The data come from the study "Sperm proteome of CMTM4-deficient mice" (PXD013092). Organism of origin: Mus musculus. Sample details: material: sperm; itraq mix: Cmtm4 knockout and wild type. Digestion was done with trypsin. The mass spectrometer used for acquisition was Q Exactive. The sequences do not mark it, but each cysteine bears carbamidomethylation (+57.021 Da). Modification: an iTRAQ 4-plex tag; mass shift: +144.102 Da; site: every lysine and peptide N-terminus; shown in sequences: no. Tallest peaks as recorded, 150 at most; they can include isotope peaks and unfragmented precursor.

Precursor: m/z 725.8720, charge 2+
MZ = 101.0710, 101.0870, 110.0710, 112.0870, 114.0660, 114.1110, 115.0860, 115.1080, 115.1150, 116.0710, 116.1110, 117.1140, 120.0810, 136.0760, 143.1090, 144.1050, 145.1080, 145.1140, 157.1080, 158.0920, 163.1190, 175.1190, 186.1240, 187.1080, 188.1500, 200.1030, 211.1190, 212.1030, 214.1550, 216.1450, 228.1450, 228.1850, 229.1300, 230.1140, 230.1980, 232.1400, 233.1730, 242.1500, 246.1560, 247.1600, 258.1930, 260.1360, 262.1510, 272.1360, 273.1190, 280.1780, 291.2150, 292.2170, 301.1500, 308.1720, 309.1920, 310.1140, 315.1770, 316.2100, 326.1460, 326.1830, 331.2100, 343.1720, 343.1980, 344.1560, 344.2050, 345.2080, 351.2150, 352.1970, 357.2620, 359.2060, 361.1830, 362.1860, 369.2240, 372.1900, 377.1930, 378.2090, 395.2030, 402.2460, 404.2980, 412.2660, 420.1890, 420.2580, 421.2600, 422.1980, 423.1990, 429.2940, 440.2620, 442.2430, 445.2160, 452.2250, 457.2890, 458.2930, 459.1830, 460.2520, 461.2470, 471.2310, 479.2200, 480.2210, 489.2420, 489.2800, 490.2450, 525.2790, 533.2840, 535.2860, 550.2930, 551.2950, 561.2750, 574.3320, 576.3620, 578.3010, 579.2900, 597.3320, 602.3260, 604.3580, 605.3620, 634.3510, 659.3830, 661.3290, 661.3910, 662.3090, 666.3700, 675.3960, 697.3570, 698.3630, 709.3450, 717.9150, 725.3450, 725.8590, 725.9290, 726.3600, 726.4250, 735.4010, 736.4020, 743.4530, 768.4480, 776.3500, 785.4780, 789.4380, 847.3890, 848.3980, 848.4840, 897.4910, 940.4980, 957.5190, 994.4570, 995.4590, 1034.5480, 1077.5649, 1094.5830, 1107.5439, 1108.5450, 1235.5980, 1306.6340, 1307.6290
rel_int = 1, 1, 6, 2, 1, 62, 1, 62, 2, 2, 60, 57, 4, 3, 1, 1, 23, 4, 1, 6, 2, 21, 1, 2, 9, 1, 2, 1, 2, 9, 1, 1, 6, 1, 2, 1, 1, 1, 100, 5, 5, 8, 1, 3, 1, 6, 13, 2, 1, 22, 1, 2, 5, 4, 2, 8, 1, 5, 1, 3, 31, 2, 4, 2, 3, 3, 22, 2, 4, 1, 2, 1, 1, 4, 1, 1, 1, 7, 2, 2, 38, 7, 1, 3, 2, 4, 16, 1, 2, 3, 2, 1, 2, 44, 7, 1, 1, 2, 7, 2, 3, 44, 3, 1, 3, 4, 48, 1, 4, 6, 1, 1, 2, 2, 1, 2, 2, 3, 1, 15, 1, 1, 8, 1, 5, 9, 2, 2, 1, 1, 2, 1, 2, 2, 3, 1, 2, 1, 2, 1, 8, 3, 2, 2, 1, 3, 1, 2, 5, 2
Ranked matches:
  AQIFANSVDN[Deamidated]AR [99%]
Calculated monoisotopic mass: 1449.7334 Da
Source protein: Keratin, type I cytoskeletal 18 (Krt18, P05784)
Position in protein: 131-142
Protein's organism: Mus musculus
Measured neutral mass: 1449.729 Da
Order not fixed by the main ion series: S7-D9
Fragment annotation: 175.1190 = y1, 246.1560 = y2, 361.1830 = y3, 662.3090 = y6, 776.3500 = y7, 847.3890 = y8, 994.4570 = y9, 1107.5439 = y10, 1235.5980 = y11, 216.1450 = b1, 344.2050 = b2, 457.2890 = b3, 604.3580 = b4, 675.3960 = b5, 789.4380 = b6, 157.1080 = y1-H2O, 158.0920 = y1-NH3, 228.1450 = y2-H2O, 229.1300 = y2-NH3, 343.1720 = y3-H2O, 344.1560 = y3-NH3, 459.1830 = y4-NH3, 440.2620 = b3-NH3, 957.5190 = b8-H2O, 188.1500 = a1, 316.2100 = a2, 429.2940 = a3, 576.3620 = a4, 273.1190 = internal-ANS, 301.1500 = internal-NSV, 372.1900 = internal-ANSV, 420.1890 = internal-FANS, 460.2520 = internal-QIFA, 101.0710 = immonium Q, 112.0870 = immonium R-NH3, 120.0810 = immonium F, 145.1080 = cleaved tag, 114.1110 = tag reporter, 115.1080 = tag reporter, 115.1150 = tag reporter, 116.1110 = tag reporter, 117.1140 = tag reporter, 247.1600 = y2 13C, 345.2080 = b2 13C, 362.1860 = y3 13C, 458.2930 = b3 13C, 605.3620 = b4 13C, 848.3980 = y8 13C, 995.4590 = y9 13C, 1108.5450 = y10 13C